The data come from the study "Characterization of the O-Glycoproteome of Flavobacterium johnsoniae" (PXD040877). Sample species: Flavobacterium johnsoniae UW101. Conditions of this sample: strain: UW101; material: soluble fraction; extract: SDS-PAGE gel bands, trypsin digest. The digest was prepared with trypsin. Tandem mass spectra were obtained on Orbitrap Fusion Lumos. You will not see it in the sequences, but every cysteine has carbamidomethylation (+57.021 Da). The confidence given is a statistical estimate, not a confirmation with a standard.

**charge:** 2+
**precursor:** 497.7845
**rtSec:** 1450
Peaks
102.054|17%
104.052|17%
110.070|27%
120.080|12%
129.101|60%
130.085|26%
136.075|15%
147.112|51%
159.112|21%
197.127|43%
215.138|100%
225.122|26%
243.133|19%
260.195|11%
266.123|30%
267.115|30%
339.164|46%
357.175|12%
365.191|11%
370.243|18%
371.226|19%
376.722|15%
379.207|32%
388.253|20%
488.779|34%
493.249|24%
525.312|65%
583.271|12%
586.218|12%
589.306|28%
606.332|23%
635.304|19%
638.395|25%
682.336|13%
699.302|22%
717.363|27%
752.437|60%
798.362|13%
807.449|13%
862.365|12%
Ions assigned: 215.14 -> a2; 525.31 -> y4; 752.44 -> y6; 129.10 -> y1-H2O; 147.11 -> y1; 339.16 -> b3-H2O; 488.78 -> p-H2O++; 379.21 -> internal LHQ; 266.12 -> internal HQ; 589.31 -> b5-H2O; 717.36 -> b6-H2O; 110.07 -> H immonium; 130.09 -> y1-NH3; 225.12 -> b2-H2O; 638.40 -> y5; 493.25 -> internal NLHQ; 388.25 -> y3; 371.23 -> y3-NH3; 243.13 -> b2; 370.24 -> y3-H2O; 102.05 -> a1; 376.72 -> y6++; 357.18 -> b3; 365.19 -> internal NLH; 260.20 -> y2
ID: ELNLHQIK 0.99
PTMs: none | Mass error: -6.3 ppm | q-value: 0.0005 | Taxon: Flavobacterium johnsoniae | Order not shown by the fragments: E1-L2